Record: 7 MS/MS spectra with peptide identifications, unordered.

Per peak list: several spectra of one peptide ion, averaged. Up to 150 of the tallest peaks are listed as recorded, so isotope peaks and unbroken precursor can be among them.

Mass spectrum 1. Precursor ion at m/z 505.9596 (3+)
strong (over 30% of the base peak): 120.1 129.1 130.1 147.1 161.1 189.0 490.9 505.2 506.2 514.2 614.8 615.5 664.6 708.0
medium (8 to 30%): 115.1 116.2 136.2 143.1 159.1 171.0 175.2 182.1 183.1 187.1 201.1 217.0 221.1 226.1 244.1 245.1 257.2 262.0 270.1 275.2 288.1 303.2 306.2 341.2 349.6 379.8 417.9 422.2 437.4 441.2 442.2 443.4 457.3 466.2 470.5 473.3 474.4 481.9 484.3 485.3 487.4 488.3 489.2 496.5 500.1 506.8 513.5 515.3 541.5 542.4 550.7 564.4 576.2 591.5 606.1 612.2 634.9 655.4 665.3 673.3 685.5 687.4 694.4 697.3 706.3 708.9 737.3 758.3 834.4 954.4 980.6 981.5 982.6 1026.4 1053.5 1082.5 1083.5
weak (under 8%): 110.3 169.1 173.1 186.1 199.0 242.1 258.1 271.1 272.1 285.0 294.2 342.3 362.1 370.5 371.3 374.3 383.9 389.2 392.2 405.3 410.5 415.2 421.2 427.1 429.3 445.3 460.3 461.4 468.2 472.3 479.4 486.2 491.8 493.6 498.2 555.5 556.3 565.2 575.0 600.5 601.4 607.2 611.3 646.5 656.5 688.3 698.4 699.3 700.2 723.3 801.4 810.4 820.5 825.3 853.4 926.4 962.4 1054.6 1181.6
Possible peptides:
1) TSVTFHRPTTLKK [99%]
Monoisotopic mass: 1514.8569 Da
Cleavages seen: 11 of 12
Peak annotations: imm. F = 120.1 | y1-H2O = 129.1 | y1 = 147.1 | a2 = 161.1 | b2-H2O = 171.0 | b2 = 189.0 | y2-H2O = 257.2 | y2 = 275.2 | b3 = 288.1 | b4 = 389.2 | y7^2 = 422.2 | y8^2 = 490.9 | parent-H2O^3 = 500.1 | b9^2 = 514.2 | y9^2 = 564.4 | y10^2 = 614.8 | y11^2 = 664.6 | b6 = 673.3 | b12^2 = 685.5 | y6 = 687.4 | y6 M+1 = 688.3 | y12^2 = 708.0 | b8 = 926.4 | y8 = 980.6

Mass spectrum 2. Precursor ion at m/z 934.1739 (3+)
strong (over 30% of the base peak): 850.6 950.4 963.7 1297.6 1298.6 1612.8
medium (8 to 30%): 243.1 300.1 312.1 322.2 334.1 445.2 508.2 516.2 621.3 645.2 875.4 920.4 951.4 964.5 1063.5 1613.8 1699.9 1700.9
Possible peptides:
1) SVIESFVLLLSPFAPHLAEELWFR [90%]
Monoisotopic mass: 2799.5000 Da
Cleavages seen: 11 of 23
Peak annotations: b3 = 300.1 | y2 = 322.2 | y3 = 508.2 | b5 = 516.2 | y4 = 621.3 | b6-H2O = 645.2 | y14^2 = 850.6 | b8 = 875.4 | y7 = 950.4 | y7 M+1 = 951.4 | y16^2 = 963.7 | y8 = 1063.5 | y10 = 1297.6 | y10 M+1 = 1298.6 | y13 = 1612.8 | y13 M+1 = 1613.8 | y14 = 1699.9 | y14 M+1 = 1700.9

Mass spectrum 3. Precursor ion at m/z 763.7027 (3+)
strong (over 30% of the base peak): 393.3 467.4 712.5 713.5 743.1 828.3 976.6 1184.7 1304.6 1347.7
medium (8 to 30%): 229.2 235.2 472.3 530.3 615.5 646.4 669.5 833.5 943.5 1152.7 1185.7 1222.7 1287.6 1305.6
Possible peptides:
1) SWDFVGLHYNDDQPNGLLAK [90%]
Monoisotopic mass: 2288.0862 Da
Cleavages seen: 6 of 19
Peak annotations: y6 = 615.5 | y7 = 712.5 | y7 M+1 = 713.5 | y13^2 = 743.1 | y15^2 = 828.3 | y11 = 1184.7 | y11 M+1 = 1185.7 | y12 = 1347.7

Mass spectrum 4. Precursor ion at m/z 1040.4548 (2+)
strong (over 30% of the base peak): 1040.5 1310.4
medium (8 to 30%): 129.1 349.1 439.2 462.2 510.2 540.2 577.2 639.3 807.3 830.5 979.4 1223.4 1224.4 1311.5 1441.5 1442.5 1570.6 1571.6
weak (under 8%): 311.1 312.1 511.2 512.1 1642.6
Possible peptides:
1) VPIEAEMSEDTADDDISSR [99%]
Monoisotopic mass: 2078.8950 Da
Cleavages seen: 10 of 18
Peak annotations: y3 = 349.1 | b4 = 439.2 | y4 = 462.2 | b5 = 510.2 | b5 M+1 = 511.2 | y5 = 577.2 | b6 = 639.3 | y7 = 807.3 | y9 = 979.4 | y11 = 1223.4 | y11 M+1 = 1224.4 | y12 = 1310.4 | y12 M+1 = 1311.5 | y13 = 1441.5 | y13 M+1 = 1442.5 | y14 = 1570.6 | y14 M+1 = 1571.6

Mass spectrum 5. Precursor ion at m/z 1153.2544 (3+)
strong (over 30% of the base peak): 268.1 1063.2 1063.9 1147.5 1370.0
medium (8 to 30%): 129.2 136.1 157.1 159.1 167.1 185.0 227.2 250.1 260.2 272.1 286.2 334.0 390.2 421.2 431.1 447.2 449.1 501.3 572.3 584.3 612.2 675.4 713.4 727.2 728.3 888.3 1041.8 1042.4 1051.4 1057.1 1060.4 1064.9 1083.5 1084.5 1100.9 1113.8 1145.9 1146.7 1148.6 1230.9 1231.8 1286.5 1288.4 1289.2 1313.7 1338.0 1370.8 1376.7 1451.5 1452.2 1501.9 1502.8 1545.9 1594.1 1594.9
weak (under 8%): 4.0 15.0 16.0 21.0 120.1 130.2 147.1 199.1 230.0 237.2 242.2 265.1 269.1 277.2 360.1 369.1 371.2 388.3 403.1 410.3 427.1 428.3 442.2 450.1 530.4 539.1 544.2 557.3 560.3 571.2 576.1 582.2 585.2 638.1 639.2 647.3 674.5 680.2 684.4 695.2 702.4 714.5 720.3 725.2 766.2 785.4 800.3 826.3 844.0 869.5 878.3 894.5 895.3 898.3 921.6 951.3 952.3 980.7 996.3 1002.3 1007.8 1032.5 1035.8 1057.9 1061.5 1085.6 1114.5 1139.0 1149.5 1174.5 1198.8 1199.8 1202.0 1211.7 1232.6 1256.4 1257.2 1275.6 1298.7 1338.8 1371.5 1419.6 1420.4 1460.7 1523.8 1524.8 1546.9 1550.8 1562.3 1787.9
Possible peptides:
1) TGLPSTYYDGIYLLITYFTKPESM(ox)DALQLK [99%]
Monoisotopic mass: 3456.7415 Da
Cleavages seen: 22 of 29
Peak annotations: imm. F = 120.1 | y1-H2O = 129.2 | imm. Y = 136.1 | y1 = 147.1 | b2 = 159.1 | y2 = 260.2 | b3 = 272.1 | b4 = 369.1 | y3-NH3 = 371.2 | y3 = 388.3 | y4 = 501.3 | b6 = 557.3 | y5 = 572.3 | b7-H2O = 702.4 | b7 = 720.3 | y15^2 = 894.5 | y8 = 921.6 | y16^2 = 951.3 | y17^2 = 1007.8 | b18^2 = 1041.8 | y27^3 = 1063.2 | y28^3 = 1100.9 | y19^2 = 1145.9 | y10 = 1147.5 | y10 M+1 = 1148.6 | y21^2 = 1230.9 | y11 = 1275.6 | y22^2 = 1288.4 | b12-H2O = 1313.7 | y23^2 = 1370.0 | y12 = 1376.7 | y24^2 = 1451.5 | y25^2 = 1501.9 | y13 = 1523.8 | y13 M+1 = 1524.8 | y27^2 = 1594.1 | y15 = 1787.9

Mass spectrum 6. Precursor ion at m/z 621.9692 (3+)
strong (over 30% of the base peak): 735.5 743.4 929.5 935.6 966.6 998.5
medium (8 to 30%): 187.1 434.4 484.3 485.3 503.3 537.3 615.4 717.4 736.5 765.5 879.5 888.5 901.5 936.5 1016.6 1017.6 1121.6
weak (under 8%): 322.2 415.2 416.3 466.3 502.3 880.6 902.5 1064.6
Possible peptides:
1) RIESQEGESLDGELSSK [90%]
Monoisotopic mass: 1862.8858 Da
Cleavages seen: 6 of 16
Peak annotations: y4 = 434.4 | y7-H2O = 717.4 | y7 = 735.5 | y7 M+1 = 736.5 | b6 = 743.4 | a8 = 901.5 | b8 = 929.5 | y9 = 935.6 | y9 M+1 = 936.5 | b9-H2O = 998.5 | b9 = 1016.6 | b9 M+1 = 1017.6 | y10 = 1064.6 | y11 = 1121.6

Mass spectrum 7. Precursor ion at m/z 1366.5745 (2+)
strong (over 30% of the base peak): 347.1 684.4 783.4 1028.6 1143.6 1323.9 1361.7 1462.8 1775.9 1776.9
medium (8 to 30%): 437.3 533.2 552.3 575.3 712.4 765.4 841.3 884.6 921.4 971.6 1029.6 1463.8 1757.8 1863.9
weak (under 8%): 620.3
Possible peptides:
1) SYDAC(cam)DASSPTDTFADGSTVFTFNR [90%]
Monoisotopic mass: 2731.1344 Da
Cleavages seen: 10 of 24
Peak annotations: b4 = 437.3 | y5 = 684.4 | b6 = 712.4 | b7-H2O or y6-H2O = 765.4 | y6 or b7 = 783.4 | y7 = 884.6 | y8 = 971.6 | y9 = 1028.6 | y9 M+1 = 1029.6 | y10 = 1143.6 | y12 = 1361.7 | y13 = 1462.8 | y13 M+1 = 1463.8 | y16-H2O = 1757.8 | y16 = 1775.9 | y16 M+1 = 1776.9

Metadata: The material is from Zea mays. The peptide ions were fragmented by HCD. Fragment m/z values are accurate only to about 0.5.